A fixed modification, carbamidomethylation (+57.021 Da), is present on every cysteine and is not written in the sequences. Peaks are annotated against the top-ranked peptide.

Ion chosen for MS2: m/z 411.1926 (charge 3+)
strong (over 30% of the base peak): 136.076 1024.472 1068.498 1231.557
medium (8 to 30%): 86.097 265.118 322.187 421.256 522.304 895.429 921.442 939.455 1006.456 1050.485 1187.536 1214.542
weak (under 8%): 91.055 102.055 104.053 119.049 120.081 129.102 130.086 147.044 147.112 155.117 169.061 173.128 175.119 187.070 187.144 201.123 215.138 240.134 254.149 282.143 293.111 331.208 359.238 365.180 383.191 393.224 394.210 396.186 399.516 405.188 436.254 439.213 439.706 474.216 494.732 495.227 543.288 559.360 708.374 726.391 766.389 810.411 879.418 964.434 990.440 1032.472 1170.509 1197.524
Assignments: no assignments
Candidate: none found

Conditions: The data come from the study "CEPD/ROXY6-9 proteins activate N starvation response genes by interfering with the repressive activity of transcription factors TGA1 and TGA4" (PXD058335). Material from Arabidopsis thaliana was analysed. Experimental condition: strain: Col-0; material: root; treatment: biotin 150 µM, 1 h; extract: streptavidin pull-down of biotinylated proteins. The peptides come from proteins digested with trypsin. Mass spectrometer used: Q Exactive HF. Processing: isotope clusters collapsed and converted to charge 1; other peaks left as measured.